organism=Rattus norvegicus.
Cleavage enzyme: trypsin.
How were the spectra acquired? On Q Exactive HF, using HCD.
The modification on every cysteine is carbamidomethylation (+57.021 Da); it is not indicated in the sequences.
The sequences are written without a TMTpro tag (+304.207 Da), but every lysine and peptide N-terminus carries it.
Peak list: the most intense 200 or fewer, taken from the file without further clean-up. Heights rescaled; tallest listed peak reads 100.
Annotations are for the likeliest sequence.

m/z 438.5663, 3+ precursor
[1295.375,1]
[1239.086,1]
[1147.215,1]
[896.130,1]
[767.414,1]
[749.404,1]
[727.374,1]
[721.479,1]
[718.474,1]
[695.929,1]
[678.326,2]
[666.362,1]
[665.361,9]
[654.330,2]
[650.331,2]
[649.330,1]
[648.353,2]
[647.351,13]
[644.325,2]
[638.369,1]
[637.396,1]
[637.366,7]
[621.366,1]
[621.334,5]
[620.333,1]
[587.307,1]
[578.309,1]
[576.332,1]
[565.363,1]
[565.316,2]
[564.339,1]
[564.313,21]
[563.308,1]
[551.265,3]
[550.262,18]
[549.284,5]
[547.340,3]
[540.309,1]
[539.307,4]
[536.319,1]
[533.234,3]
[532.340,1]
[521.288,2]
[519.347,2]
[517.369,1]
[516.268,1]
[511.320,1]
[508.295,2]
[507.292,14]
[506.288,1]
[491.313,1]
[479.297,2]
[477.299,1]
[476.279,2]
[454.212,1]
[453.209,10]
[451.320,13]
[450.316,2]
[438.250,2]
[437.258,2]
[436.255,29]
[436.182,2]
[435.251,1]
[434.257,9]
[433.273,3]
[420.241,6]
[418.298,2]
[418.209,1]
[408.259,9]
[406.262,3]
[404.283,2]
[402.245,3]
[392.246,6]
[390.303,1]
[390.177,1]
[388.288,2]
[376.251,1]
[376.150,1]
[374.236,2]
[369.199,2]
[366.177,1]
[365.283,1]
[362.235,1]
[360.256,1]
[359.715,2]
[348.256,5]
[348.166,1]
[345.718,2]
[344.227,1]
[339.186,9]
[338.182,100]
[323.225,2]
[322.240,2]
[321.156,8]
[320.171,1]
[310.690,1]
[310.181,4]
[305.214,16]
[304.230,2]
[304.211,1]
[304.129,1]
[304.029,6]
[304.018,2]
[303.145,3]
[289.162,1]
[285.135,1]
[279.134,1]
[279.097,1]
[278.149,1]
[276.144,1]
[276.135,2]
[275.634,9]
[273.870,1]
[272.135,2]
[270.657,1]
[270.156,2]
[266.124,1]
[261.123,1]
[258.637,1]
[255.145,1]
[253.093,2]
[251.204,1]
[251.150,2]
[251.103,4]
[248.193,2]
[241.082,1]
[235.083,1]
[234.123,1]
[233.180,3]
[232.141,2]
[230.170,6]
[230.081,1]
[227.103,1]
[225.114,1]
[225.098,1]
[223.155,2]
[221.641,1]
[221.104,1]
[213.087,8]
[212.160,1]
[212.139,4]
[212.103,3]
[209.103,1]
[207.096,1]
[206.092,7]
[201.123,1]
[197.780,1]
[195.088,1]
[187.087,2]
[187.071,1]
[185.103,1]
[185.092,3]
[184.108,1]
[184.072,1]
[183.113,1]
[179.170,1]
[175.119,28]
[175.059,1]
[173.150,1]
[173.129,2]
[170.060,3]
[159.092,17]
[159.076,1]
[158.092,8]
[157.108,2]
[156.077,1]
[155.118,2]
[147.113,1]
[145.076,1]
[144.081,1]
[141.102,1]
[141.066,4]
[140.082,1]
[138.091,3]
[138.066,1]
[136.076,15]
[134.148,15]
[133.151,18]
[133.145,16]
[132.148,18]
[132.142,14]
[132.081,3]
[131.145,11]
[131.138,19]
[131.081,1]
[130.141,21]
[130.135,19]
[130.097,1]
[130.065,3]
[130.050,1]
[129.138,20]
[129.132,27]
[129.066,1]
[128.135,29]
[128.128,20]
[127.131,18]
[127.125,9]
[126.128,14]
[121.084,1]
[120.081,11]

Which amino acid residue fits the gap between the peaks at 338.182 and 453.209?
The gap equals 115.027 and corresponds to aspartate (D), which has a residue mass of 115.027.

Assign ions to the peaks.
y1 +R	175.12
y2 +Y	338.18
y3 +D	453.21
y4 +P	550.26
y4++	275.63
y5 +V	649.33
b1 +M	436.26
b2 +A	507.29
b3 +G	564.31
b4 +T	665.36
y1-H2O	157.11
y1-NH3	158.09
y2-H2O	320.17
y2-NH3	321.16
y3-NH3	436.18
y4-NH3	533.23
b4-H2O	647.35
a1	408.26
a2	479.30
a3	536.32
a4	637.37
internal AG	129.07
internal GT-CO	131.08
internal GT-H2O	141.07
internal GT	159.08
internal TV-CO	173.13
internal TV-H2O	183.11
internal PD-CO	185.09
internal TV	201.12
internal PD	213.09
internal DY-CO	251.10
internal DY	279.10
internal PDY	376.15
immonium Y	136.08
tag ion	305.21
reporter	126.13
reporter	127.13
reporter	127.13
reporter	128.13
reporter	128.14
reporter	129.13
reporter	129.14
reporter	130.14
reporter	130.14
reporter	131.14
reporter	131.15
reporter	132.14
reporter	132.15
reporter	133.15
reporter	133.15
reporter	134.15
y4++ M+1	276.14
y2 M+1	339.19
b1 M+1	437.26
y3 M+1	454.21
b2 M+1	508.30
y4 M+1	551.27
b3 M+1	565.32
a4 M+1	638.37
b4-H2O M+1	648.35
b4 M+1	666.36

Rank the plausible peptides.
MAGTVPDYR
Confidence: firm
Could also be: none

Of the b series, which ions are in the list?
b1, b2, b3 and b4.

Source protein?
Glycine N-acyltransferase-like protein (Glyatl1, B1H250), residues 230 to 238.

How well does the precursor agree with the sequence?
That is an error of 0.0 ppm, since the calculated m/z is 438.5663.